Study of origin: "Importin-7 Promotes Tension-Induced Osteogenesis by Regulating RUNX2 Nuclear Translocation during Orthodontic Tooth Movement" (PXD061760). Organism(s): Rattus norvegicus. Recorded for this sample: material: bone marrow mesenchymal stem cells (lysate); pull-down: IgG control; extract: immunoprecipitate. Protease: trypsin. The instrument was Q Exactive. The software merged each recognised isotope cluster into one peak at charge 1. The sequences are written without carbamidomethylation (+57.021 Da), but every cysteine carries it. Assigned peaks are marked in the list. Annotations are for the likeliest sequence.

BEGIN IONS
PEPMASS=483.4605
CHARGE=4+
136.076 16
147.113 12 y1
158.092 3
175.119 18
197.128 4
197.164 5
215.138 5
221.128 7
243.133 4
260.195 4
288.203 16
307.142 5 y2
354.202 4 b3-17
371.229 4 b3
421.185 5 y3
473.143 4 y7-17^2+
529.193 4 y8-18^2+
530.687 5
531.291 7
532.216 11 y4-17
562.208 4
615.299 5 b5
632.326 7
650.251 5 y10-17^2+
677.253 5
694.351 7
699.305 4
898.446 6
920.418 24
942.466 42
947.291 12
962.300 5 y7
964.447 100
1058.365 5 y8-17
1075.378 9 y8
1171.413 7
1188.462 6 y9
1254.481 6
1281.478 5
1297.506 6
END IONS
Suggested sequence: KLEEDQIIMEDQNCK + a calcium ion in place of two protons (+37.947 Da) (site open)
ID confidence: 0.90
Competing matches: n/a
Protein match: Myosin-9 (Myh9, Q62812) | Precursor neutral mass: 1929.813 Da